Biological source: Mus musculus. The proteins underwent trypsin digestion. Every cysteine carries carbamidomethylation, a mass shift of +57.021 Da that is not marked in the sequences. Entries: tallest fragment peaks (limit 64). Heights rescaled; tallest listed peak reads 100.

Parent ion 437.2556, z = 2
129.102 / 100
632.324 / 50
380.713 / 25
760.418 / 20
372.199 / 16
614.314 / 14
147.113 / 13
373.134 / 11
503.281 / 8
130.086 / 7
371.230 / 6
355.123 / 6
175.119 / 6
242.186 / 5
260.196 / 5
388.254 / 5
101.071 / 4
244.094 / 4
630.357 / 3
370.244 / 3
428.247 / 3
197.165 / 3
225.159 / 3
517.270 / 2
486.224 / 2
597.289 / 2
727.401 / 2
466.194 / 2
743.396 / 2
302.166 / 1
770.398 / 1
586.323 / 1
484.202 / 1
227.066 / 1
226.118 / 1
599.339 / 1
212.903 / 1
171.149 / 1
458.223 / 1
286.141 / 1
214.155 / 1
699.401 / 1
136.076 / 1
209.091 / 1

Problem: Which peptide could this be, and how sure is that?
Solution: LKEDQIK (prob. 99%)

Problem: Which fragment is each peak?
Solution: 101.071 (imm Q); 129.102 (y1-H2O); 130.086 (y1-NH3); 147.113 (y1); 225.159 (b2-NH3); 242.186 (b2); 244.094 (DQ internal); 260.196 (y2); 355.123 (EDQ-H2O internal); 370.244 (y3-H2O); 371.230 (b3); 372.199 (y6-NH3++); 373.134 (EDQ internal); 380.713 (y6++); 388.254 (y3); 428.247 (parent-H2O++); 503.281 (y4); 586.323 (a5); 597.289 (b5-NH3); 614.314 (b5); 632.324 (y5); 699.401 (a6); 727.401 (b6); 743.396 (y6-NH3); 760.418 (y6)